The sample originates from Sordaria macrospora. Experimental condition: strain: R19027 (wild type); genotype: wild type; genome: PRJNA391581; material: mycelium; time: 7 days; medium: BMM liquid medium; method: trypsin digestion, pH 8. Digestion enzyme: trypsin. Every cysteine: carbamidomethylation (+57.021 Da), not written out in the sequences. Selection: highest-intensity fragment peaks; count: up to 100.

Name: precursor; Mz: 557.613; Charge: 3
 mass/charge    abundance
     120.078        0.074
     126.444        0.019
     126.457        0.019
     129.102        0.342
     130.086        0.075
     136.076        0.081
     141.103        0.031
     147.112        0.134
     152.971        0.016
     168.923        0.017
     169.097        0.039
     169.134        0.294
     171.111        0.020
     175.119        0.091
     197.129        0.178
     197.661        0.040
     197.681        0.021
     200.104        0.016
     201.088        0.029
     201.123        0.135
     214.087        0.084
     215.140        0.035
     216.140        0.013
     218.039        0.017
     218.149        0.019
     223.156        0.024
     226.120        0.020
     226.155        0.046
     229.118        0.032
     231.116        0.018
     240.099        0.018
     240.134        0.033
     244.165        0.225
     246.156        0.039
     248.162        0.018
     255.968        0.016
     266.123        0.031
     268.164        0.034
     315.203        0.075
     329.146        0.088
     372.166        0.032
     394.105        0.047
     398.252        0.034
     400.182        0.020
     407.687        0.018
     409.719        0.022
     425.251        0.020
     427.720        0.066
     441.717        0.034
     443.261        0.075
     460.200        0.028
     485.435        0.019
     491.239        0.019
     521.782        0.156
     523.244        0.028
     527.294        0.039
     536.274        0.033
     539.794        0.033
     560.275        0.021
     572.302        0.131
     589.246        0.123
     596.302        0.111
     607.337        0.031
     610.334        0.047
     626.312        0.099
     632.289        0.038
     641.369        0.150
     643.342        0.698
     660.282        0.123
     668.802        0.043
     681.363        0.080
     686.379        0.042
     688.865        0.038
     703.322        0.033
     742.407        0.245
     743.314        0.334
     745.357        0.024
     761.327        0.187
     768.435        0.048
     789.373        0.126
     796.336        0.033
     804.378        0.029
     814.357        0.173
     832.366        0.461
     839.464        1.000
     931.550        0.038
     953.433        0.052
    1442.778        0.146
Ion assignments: 129.102 (y1-18) | 130.086 (y1-17) | 141.103 (internal-AP-28) | 147.112 (y1) | 169.097 (internal-AP) | 169.134 (internal-PV-28) | 171.111 (internal-VA) | 197.129 (internal-PV) | 200.104 (internal-QA) | 201.088 (internal-EA) | 226.155 (y2-18) | 244.165 (y2) | 268.164 (internal-APV) | 315.203 (y3) | 329.146 (internal-AEQ) | 372.166 (b7-18^2+) | 400.182 (internal-AEQA) | 407.687 (b8-18^2+) | 425.251 (y4-18) | 443.261 (y4) | 460.200 (b4) | 572.302 (y5) | 589.246 (b5) | 596.302 (internal-PVAEQA) | 626.312 (y6-17) | 632.289 (a6) | 643.342 (y6) | 660.282 (b6) | 742.407 (y7) | 743.314 (b7-18) | 761.327 (b7) | 814.357 (b8-18) | 832.366 (b8) | 839.464 (y8)
Match: KSDEEATAPVAEQAPK
Confidence in the match: secure
Alternative assignments: none close
Modified residues: none
Molecular formula: C70H115N19O28
Calculated mass: 1669.8159 Da
Intensity explained: 69%
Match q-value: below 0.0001